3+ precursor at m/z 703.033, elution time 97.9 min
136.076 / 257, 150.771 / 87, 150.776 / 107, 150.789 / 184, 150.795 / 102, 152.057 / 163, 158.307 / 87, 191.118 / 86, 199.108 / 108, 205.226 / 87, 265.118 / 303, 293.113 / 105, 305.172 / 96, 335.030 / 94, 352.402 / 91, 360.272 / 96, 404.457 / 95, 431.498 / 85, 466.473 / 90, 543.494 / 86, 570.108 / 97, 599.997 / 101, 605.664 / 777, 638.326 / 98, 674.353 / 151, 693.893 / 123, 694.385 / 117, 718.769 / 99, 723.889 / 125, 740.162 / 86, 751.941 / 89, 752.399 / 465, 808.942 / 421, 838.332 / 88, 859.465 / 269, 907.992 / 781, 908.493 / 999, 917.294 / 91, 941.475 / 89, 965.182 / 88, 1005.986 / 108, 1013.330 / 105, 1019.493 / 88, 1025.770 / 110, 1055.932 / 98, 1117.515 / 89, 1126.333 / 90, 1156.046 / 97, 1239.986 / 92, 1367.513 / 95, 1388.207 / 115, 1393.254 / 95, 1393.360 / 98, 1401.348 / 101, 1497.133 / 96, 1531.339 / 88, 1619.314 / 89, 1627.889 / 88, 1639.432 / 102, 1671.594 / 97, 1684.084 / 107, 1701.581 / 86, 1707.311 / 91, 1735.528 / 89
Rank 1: YEPTIGVEVRPLDFTTNR 90%
PTMs: none
Bonds covered: 7 of 17
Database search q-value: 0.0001
Protein match: GTP-binding nuclear protein (CHLRE_03g191050v5, A8IRX5)
Organism: Chlamydomonas reinhardtii
Neutral mass: 2106.077 Da
Order not shown by the fragments: Y1-E2, E8-D13, F14-R18
Fragment assignments:
  136.076 imm Y
  265.118 a2
  293.113 b2
  605.664 y16+++
  638.326 y5
  674.353 y11++
  723.889 y12++
  752.399 y13++
  808.942 y14++
  859.465 y15++
  907.992 y16++
  908.493 y16++ isotope

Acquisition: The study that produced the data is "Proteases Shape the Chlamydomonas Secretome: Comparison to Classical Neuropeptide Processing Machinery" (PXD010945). This sample is of Chlamydomonas reinhardtii origin. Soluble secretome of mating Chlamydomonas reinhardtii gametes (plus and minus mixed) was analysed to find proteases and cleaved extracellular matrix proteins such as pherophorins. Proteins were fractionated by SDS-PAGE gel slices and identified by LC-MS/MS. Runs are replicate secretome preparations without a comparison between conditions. Digestion: trypsin. The experiment used Orbitrap Fusion as its mass spectrometer.